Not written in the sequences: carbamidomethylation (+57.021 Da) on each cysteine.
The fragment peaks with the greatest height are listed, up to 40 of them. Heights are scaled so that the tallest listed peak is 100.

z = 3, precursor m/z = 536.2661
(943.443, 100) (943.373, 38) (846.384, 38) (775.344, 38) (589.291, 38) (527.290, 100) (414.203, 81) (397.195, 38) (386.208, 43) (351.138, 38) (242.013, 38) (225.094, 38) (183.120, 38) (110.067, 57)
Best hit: RAGEIHPAADNNWR
ID confidence: strong, 90%
Other candidates: n/a
Mods: none
Chemical formula: C68H103N25O21
Calculated mass: 1605.7760 Da
Share of listed intensity explained: 55%
Bond coverage: 6 of 13
Order taken from the database: R1-E4, A9-D10, N11-R14
Marked peaks: 414.203: b4+, 527.290: b5+, 589.291: y4+, 775.344: y6+, 846.384: y7+, 943.443: y8+

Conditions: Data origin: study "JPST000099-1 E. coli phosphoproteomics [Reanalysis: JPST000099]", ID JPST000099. The sample derives from Escherichia coli. Conditions of this sample: extract: phosphopeptide enrichment. Protease for the digest: trypsin. MS instrument: TripleTOF 5600.